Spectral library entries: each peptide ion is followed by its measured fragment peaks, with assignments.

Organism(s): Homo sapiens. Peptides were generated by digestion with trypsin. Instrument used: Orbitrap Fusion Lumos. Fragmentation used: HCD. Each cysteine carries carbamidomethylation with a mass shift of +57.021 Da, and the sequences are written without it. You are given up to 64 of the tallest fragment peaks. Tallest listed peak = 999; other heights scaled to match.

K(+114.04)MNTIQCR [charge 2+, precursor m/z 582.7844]
110.005 : 70
114.219 : 58
125.070 : 68
178.212 : 999
178.231 : 176
189.151 : 82
463.210 : 137 "y3"
532.133 : 117
554.268 : 137
677.341 : 152 "y5"
736.248 : 122
791.381 : 387 "y6"
922.421 : 296 "y7"
Estimated probability: 0.99

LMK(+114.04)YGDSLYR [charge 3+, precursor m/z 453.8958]
120.080 : 317
129.102 : 292
136.075 : 267 "immonium Y"
137.478 : 91
141.103 : 122
143.118 : 266
147.113 : 133
169.133 : 395
173.127 : 130
175.118 : 200 "y1"
178.215 : 999
206.096 : 118
217.137 : 345 "a2"
231.091 : 110
241.232 : 120
271.139 : 130
338.183 : 454 "y2"
414.247 : 207
451.265 : 168 "y3"
501.257 : 204
535.758 : 183
538.300 : 444 "y4"
653.334 : 165 "y5"
687.334 : 132
710.346 : 419 "y6"
782.427 : 122
873.413 : 387 "y7"
Estimated probability: 0.99

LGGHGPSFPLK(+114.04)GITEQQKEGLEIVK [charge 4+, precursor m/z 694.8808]
171.623 : 56 "y3-NH3^2"
178.213 : 957
178.232 : 112
183.800 : 60
246.180 : 96 "y2"
258.568 : 70
345.337 : 60
359.267 : 76 "y3"
363.191 : 107
365.190 : 75 "b4"
377.184 : 77 "b8^2"
388.817 : 67
411.718 : 139
422.213 : 70 "b5"
425.715 : 130 "b9^2"
453.282 : 131 "internal-PLK(+114.04)"
532.863 : 62
545.262 : 67
603.329 : 102 "b11^2"
605.339 : 167 "y15^3"
666.372 : 176
666.619 : 247
666.872 : 225
669.711 : 86
675.385 : 771 "y17^3"
680.628 : 126
701.382 : 194 "y12^2"
725.377 : 69 "a8"
735.358 : 312 "b8-H2O"
753.369 : 717 "b8"
756.388 : 86
757.919 : 126 "y13^2"
758.424 : 135 "y13^2+i"
786.436 : 999 "y14^2"
787.449 : 380 "y7"
814.402 : 82
890.001 : 84
907.505 : 447 "y15^2"
908.521 : 157
915.548 : 87 "y8"
963.507 : 256 "b10"
964.049 : 198 "y16^2"
964.530 : 181
980.533 : 259
1012.572 : 185 "y17^2"
Estimated probability: 0.99